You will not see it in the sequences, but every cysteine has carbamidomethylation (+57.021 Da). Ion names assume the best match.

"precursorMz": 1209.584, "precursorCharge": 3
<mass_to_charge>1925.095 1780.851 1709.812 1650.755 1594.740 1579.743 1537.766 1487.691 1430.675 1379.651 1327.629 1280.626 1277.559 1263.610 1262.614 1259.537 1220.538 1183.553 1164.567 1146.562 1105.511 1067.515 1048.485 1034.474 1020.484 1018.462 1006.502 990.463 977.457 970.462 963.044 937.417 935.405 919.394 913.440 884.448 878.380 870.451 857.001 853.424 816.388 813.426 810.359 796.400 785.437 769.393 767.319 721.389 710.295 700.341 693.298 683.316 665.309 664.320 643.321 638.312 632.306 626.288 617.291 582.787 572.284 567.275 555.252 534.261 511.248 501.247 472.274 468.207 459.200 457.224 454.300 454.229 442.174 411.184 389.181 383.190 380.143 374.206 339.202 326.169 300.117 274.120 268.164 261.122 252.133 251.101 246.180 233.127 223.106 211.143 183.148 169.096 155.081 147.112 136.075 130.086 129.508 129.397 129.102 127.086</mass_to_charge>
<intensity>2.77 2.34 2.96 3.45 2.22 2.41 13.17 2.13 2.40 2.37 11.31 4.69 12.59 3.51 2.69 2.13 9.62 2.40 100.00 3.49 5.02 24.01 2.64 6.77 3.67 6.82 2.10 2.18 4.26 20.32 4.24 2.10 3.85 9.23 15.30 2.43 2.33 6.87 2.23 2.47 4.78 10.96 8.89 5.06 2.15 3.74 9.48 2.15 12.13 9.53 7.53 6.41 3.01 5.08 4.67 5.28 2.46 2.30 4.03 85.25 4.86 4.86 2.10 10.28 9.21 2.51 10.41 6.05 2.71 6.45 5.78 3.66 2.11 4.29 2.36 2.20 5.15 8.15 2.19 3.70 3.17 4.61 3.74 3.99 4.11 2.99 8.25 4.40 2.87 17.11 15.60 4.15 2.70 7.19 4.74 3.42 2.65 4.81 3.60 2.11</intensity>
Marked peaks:
m/z 147.112: y1
m/z 246.180: y2
m/z 472.274: y4
m/z 632.306: y5
m/z 816.388: y7
m/z 913.440: y8
m/z 457.224: y8^2+
m/z 970.462: y9
m/z 1067.515: y10
m/z 534.261: y10^2+
m/z 1164.567: y11
m/z 582.787: y11^2+
m/z 1327.629: y12
m/z 664.320: y12^2+
m/z 1537.766: y14
m/z 769.393: y14^2+
m/z 1709.812: y16
m/z 1780.851: y17
m/z 274.120: b3
m/z 501.247: b5
m/z 572.284: b6
m/z 643.321: b7
m/z 700.341: b8
m/z 813.426: b9
m/z 870.451: b10
m/z 1280.626: b14
m/z 1579.743: b17
m/z 129.102: y1-H2O
m/z 130.086: y1-NH3
m/z 1146.562: y11-H2O
m/z 555.252: b6-NH3
m/z 626.288: b7-NH3
m/z 683.316: b8-NH3
m/z 796.400: b9-NH3
m/z 853.424: b10-NH3
m/z 1262.614: b14-H2O
m/z 127.086: int(GP-CO)
m/z 155.081: int(GP)
m/z 169.096: int(PA)
m/z 183.148: int(PI-CO)
m/z 211.143: int(PI)
m/z 233.127: int(YP-CO)
m/z 252.133: int(GPP)
m/z 261.122: int(YP)
m/z 268.164: int(IGP)
m/z 300.117: int(PSD)
m/z 326.169: int(DPI)
m/z 339.202: int(PAVA)
m/z 374.206: int(PIY)
m/z 383.190: int(DPAV)
m/z 411.184: int(PPSE)
m/z 442.174: int(PPSC)
m/z 468.207: int(PSDPA)
m/z 511.248: int(PAVAGD)
m/z 567.275: int(PSDPAV)
m/z 136.075: immonium Y
m/z 1263.610: b14-H2O M+1
Leading candidate: AMAINAAGIGPPSEPSDPAVAGDPIYPPGPPSCPEVK (prob. 99%)
Mods: only the fixed ones | Elemental formula: C160H248N40O52S2 | Cleavages seen: 22 of 36 | Organism: Mus musculus | Observed mass: 3625.730 Da | Order not fixed by the main ion series: A1-A3, I4-N5, P11-E14, P15-D17, P18-V20, G22-D23, P24-I25, P31-S32, P34-E35

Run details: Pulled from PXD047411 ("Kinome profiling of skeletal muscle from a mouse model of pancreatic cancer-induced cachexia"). Sample source (organism): Mus musculus. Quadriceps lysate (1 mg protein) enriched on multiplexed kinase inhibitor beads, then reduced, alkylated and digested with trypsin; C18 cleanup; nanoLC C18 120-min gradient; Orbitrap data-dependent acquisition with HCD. Proteolytic enzyme: trypsin. Mass spectrometer Q Exactive HF, fragmentation HCD.